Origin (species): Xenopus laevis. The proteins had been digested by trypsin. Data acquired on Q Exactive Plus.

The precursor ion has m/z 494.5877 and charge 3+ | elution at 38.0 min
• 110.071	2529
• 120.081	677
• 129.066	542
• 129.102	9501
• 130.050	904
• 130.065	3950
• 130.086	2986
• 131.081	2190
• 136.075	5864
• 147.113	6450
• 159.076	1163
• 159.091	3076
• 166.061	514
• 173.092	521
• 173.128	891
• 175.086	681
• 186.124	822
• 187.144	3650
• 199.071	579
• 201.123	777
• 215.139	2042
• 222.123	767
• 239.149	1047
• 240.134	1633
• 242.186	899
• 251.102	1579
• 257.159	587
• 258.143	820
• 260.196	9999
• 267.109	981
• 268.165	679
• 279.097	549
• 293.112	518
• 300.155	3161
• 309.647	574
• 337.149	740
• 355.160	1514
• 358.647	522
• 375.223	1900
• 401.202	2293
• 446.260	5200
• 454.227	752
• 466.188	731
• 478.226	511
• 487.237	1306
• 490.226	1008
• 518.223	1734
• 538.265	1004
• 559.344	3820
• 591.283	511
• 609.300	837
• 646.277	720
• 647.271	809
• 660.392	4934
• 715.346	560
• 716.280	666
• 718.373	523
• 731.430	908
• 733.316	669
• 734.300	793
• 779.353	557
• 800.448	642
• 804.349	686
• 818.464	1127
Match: QKDYESATLADIK
P(correct): 99%
Modifications: none; Chemical formula: C64H104N16O24; Precursor error: +0.2 ppm; Explained intensity: 74%; Backbone bonds with an ion: 9 of 12; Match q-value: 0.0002; Observed mass: 1480.741 Da
Ions assigned: 120.081 = b2-H2O++, 129.102 = y1-H2O, 130.086 = y1-NH3, 131.081 = int SA-CO, 136.075 = immonium Y, 147.113 = y1, 159.076 = int SA, 173.092 = int AT, 187.144 = int TL-CO, 215.139 = int TL, 239.149 = b2-H2O, 240.134 = b2-NH3, 242.186 = y2-H2O, 251.102 = int DY-CO, 257.159 = b2, 260.196 = y2, 279.097 = int DY, 293.112 = int YE, 300.155 = int LAD, 355.160 = b3-NH3, 375.223 = y3, 401.202 = int TLAD, 446.260 = y4, 518.223 = b4-NH3, 559.344 = y5, 646.277 = b5-H2O, 647.271 = b5-NH3, 660.392 = y6, 731.430 = y7, 733.316 = b6-H2O, 734.300 = b6-NH3, 800.448 = y8-H2O, 804.349 = b7-H2O, 818.464 = y8